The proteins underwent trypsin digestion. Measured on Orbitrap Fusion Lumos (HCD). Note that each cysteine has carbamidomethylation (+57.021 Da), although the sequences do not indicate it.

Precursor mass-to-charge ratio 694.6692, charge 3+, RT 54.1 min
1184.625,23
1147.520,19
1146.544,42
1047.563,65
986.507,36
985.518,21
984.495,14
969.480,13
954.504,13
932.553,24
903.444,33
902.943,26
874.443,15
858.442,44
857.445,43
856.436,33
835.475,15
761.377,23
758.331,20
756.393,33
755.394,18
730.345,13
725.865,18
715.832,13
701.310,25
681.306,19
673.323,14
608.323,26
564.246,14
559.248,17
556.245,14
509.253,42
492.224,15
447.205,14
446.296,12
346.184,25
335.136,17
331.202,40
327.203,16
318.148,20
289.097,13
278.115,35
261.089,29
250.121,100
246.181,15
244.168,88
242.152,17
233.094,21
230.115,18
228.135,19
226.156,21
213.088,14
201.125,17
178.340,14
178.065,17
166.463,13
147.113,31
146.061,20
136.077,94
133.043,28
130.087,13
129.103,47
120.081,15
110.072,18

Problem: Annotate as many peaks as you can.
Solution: {"a2": 250.121, "imm Y": 136.077, "y2": 244.168, "y9": 1047.563, "y1-H2O": 129.103, "y3": 331.202, "b2": 278.115, "y16++ isotope": 903.444, "y1": 147.113, "b2-NH3": 261.089, "y16++": 902.943, "y10": 1184.625, "y13++": 761.377, "y2-H2O": 226.156, "int YGP": 318.148, "imm H": 110.072, "y12++": 725.865, "b3": 335.136, "y15++": 874.443, "y7": 835.475, "imm F": 120.081, "y17++": 984.495, "int PEAHE": 564.246, "y1-NH3": 130.087}

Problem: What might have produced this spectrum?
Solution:
#1 NYGPEAHEHPDFIMLSPK 0.99

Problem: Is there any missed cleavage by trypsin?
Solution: None.

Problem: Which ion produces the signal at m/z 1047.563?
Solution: The peak at m/z 1047.563 is assigned to y9, which represents the last 9 residues (PDFIMLSPK), charge 1+.

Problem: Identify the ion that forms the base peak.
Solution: m/z 250.121 represents a2, namely the first 2 residues (NY), charge 1+, minus CO.

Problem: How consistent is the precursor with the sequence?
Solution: Against the calculated m/z of 694.6632, the error is +8.7 ppm.